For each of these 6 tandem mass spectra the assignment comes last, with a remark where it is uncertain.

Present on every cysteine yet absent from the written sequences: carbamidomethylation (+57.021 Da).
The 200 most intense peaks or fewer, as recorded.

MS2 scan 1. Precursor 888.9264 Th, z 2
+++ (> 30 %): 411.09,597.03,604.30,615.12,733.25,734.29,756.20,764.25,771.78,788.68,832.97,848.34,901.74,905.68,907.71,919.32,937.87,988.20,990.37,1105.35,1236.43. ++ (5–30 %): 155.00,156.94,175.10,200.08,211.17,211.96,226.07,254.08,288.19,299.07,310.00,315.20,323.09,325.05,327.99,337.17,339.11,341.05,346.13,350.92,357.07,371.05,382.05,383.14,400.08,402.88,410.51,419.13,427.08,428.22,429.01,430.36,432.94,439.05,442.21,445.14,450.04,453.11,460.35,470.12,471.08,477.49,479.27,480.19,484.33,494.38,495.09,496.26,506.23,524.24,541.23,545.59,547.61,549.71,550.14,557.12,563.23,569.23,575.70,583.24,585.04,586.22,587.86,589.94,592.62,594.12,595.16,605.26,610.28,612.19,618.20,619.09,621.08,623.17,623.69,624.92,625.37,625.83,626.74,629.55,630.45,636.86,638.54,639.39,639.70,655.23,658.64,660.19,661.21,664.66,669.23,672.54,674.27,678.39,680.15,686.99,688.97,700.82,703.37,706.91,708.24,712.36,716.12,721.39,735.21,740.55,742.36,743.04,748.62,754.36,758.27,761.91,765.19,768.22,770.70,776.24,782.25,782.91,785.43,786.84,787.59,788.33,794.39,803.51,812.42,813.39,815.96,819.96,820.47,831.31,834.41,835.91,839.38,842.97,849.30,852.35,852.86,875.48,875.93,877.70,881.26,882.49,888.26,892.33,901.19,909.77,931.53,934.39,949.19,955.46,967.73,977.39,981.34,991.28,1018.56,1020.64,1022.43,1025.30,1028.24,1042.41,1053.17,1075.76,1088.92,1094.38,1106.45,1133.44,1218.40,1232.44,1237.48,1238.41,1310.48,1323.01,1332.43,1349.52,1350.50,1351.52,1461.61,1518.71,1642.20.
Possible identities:
* LANELMDAAN[Deamidated]ETGSAIR (confidence 0.95)
Assigned peaks: a2 or y1-H2O at 156.94; y1 at 175.10; y2 at 288.19; b3 at 299.07; a4 at 400.08; b4-NH3 at 411.09; b5-NH3 at 524.24; b5 at 541.23; y6-H2O at 586.22; y6 at 604.30; y6 isotope at 605.26; b6-NH3 at 655.23; y7 at 733.25; y7 isotope at 734.29; y8-NH3 at 831.31; y8 at 848.34; y8 isotope at 849.30; y9 at 919.32; y10 at 990.37; y10 isotope at 991.28; y11 at 1105.35; y11 isotope at 1106.45; y12 at 1236.43; y12 isotope at 1237.48; y13 at 1349.52

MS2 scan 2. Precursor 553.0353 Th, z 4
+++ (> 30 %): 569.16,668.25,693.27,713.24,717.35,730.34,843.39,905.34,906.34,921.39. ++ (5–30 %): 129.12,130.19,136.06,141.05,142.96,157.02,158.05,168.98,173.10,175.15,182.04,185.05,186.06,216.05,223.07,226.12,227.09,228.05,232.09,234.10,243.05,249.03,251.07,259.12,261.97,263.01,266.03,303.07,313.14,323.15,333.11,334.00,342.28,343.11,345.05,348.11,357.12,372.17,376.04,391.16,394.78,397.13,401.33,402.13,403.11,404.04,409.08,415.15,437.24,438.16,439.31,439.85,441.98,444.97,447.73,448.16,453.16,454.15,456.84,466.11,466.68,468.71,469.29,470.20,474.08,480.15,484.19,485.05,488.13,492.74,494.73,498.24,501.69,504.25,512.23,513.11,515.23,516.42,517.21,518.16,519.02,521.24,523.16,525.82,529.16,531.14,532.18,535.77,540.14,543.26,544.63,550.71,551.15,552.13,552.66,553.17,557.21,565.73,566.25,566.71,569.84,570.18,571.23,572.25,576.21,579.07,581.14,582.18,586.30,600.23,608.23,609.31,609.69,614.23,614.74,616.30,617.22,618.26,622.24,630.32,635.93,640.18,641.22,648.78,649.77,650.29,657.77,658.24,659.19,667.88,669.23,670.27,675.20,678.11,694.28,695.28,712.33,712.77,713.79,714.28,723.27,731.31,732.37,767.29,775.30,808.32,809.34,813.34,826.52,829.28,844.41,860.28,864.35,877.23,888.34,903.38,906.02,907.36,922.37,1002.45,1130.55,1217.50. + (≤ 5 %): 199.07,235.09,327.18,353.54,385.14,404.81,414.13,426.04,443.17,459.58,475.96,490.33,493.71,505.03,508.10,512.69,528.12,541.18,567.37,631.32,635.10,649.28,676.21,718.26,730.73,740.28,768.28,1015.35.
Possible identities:
* HQMTAVVQPSPKPN[Deamidated]SGNFLR (confidence 0.80)
* HQMTAVVQPSPKPNSGN[Deamidated]FLR (confidence 0.15)
Assigned peaks, assuming the first: y1-NH3 at 158.05; y1 at 175.15; b2 at 266.03; b3 at 397.13; b8++ at 448.16; y8++ at 453.16; y9++ at 517.21; b10-H2O++ or y4-H2O at 531.14; y10++ at 566.25; b5 at 569.16; y11++ at 609.31; y12-H2O++ or y18+++ at 648.78; y12++ at 657.77; b6 at 668.25; y6 at 693.27; y6 isotope at 694.28; b7 at 767.29; b7 isotope at 768.28; y7 at 808.32; y8 at 905.34; y10 at 1130.55; y11 at 1217.50

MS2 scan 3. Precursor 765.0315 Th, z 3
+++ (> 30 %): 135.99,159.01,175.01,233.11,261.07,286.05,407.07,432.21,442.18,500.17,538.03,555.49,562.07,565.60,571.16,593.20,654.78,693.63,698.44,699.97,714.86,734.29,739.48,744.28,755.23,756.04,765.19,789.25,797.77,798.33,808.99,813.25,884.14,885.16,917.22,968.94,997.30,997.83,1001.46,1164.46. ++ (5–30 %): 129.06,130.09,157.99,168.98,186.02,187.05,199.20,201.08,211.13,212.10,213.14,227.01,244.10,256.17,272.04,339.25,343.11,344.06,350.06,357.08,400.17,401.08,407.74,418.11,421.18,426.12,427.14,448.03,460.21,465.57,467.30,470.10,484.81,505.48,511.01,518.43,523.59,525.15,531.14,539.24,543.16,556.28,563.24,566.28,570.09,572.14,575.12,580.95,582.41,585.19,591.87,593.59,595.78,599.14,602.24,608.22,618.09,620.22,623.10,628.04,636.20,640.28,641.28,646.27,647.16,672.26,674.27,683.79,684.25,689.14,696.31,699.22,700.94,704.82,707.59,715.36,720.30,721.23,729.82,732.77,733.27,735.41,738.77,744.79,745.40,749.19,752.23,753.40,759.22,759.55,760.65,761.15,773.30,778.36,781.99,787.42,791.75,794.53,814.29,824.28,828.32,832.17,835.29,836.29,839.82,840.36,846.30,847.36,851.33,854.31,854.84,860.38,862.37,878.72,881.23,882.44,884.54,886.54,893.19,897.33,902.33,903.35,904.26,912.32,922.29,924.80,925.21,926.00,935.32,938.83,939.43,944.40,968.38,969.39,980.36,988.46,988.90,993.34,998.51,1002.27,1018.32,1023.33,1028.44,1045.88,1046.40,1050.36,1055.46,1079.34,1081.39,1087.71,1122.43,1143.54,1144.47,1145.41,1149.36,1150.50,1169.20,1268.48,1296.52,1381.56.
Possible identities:
* DALGNDIIVSEFLANHNSGER + a sodium ion in place of a proton (+21.982 Da) (site open) (confidence 0.90)
Assigned peaks: y1-NH3 at 157.99; a2 at 159.01; y1 at 175.01; a3 at 272.04; b4 at 357.08; y4 at 448.03; b10++ at 500.17; y5 at 562.07; b11++ at 575.12; y14++ or b15++ at 797.77; y7 at 813.25; y7 isotope at 814.29; y15++ at 854.31; y8 at 884.14; y17++ at 968.94; y9 at 997.30; y18++ at 997.83; y10 at 1144.47; b11 at 1149.36; b12 at 1296.52

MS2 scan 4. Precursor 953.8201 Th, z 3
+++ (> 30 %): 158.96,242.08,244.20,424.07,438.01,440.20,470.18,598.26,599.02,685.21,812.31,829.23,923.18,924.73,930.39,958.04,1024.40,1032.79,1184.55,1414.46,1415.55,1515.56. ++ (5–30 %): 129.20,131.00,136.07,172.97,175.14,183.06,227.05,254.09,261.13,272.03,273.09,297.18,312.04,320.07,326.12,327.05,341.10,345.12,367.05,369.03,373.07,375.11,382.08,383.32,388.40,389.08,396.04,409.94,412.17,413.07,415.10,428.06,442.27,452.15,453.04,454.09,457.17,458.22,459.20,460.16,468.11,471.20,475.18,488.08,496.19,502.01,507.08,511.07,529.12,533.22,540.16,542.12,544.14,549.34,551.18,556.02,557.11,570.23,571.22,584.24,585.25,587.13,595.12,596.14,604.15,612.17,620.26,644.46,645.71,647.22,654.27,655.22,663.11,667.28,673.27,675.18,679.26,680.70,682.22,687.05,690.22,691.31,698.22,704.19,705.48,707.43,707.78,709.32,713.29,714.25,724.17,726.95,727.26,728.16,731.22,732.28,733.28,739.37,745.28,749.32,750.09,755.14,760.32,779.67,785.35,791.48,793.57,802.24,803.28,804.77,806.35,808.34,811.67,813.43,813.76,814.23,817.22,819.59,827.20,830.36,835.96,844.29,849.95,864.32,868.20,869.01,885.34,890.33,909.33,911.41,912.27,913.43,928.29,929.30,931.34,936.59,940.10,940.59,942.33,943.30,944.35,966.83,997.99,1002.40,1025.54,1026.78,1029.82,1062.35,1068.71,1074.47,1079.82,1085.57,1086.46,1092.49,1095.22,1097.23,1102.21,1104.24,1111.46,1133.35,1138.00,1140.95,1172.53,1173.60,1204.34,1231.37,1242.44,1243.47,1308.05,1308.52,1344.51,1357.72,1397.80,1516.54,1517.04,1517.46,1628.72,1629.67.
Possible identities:
* SALQN[Deamidated]AASIAGM[Oxidation]VLTTECIVVDKPEPK (confidence 0.80)
* SALQ[Deamidated]NAASIAGM[Oxidation]VLTTECIVVDKPEPK (confidence 0.15)
Assigned peaks, assuming the first: a2 at 131.00; b2 at 158.96; y2 at 244.20; b3-H2O at 254.09; b3 at 272.03; y3 at 373.07; b4-H2O at 382.08; y4-H2O at 452.15; y4 at 470.18; y4 isotope at 471.20; y5 at 598.26; y6 at 713.29; b8-NH3 at 727.26; y7 at 812.31; y7 isotope at 813.43; b17-H2O++ at 829.23; y15++ at 864.32; y8 at 911.41; y26+++ at 924.73; b10 at 928.29; b10 isotope at 929.30; y9 or b20++ at 1024.40; y20++ at 1102.21; y10 at 1184.55; b25++ at 1308.52; b14 at 1344.51; y12 at 1414.46; y13 at 1515.56; y13 isotope at 1516.54; y14 at 1628.72; y14 isotope at 1629.67

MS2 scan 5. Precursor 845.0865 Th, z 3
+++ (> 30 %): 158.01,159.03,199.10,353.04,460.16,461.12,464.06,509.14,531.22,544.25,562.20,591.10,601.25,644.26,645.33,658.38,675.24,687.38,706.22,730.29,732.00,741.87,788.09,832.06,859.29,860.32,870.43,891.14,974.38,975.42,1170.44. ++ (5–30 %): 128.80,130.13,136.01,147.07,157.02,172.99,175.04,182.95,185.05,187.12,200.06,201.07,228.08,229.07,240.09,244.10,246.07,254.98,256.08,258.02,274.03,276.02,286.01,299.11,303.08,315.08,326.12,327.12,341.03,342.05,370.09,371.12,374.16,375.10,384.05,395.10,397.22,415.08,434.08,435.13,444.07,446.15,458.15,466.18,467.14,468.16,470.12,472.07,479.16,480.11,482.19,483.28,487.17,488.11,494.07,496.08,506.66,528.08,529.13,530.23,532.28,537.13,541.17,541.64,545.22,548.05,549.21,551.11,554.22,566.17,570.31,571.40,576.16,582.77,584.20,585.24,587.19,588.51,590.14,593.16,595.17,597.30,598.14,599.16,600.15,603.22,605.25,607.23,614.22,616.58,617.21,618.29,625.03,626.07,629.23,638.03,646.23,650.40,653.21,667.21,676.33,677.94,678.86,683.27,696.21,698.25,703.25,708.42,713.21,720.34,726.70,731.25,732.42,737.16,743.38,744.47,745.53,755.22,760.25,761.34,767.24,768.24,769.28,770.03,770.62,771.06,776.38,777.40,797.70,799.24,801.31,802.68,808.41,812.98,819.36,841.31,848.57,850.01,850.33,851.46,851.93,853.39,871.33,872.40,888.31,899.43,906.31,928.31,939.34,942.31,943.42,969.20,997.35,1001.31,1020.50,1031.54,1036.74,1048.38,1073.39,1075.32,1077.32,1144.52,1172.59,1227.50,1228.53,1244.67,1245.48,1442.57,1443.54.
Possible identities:
* TSSWQN[Deamidated]GPTISETNSAQVLAALEK (confidence 0.65)
* TSSWQNGPTISETN[Deamidated]SAQVLAALEK (confidence 0.20)
* none of these (confidence 0.15)
Assigned peaks, assuming the first: y1 at 147.07; imm(W) at 159.03; b3-H2O or y2-H2O at 258.02; y2 or b3 at 276.02; y4 at 460.16; y5 at 531.22; y5 isotope at 532.28; b5 at 590.14; y6 at 644.26; y13++ at 687.38; y7 at 743.38; b16++ at 832.06; b8 at 859.29; y9 or b9-H2O at 942.31; y20++ at 1036.74; b10 at 1073.39; y12 at 1244.67

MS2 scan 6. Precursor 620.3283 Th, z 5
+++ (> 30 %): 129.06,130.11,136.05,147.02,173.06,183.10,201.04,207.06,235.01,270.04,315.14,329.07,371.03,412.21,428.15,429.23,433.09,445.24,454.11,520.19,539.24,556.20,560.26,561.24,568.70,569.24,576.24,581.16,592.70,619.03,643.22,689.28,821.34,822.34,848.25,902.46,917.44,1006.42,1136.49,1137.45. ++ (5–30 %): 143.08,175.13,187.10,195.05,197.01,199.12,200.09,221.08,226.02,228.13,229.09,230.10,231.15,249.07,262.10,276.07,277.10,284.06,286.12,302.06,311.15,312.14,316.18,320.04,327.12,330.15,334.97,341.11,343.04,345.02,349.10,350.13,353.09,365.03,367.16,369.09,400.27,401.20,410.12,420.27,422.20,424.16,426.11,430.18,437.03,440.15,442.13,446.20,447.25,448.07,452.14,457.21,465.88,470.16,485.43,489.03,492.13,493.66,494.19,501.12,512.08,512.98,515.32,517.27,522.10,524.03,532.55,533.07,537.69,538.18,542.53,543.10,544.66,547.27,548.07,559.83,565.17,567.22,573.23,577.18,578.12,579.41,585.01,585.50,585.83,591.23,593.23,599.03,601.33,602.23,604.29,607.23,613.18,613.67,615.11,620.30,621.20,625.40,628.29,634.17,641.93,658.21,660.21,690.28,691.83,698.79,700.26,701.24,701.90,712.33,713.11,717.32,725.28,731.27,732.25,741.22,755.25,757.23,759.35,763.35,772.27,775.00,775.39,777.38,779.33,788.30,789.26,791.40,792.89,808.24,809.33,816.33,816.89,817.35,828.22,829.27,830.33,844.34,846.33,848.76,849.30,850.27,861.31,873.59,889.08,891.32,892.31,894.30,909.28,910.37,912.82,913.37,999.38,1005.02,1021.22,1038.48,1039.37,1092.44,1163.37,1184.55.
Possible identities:
* KVTVQPGDTVTFKN[Deamidated]GM[Oxidation]LQPHNVIFNPAK (confidence 0.70)
* none of these (confidence 0.30)
Assigned peaks: y1 at 147.02; b2 at 228.13; y3 at 315.14; b3 at 329.07; b4-H2O at 410.12; b4 at 428.15; y9++ at 520.19; b5-H2O at 538.18; b5-NH3 at 539.24; b5 at 556.20; y5 at 576.24; y5 isotope at 577.18; y6 at 689.28; y6 isotope at 690.28; y7 at 788.30; y14++ at 791.40; y8 at 902.46; y16++ at 912.82; b17++ at 917.44; y9 at 1039.37; y10 at 1136.49; y10 isotope at 1137.45

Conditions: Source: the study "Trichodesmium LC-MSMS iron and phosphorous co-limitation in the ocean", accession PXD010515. Source species: Trichodesmium erythraeum IMS101. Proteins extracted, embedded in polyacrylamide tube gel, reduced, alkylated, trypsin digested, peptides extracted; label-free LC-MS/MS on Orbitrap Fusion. Sample conditions: strain: IMS101. Peptides were generated by digestion with trypsin. Which instrument? Orbitrap Fusion. Fragment tolerance: 0.5 m/z.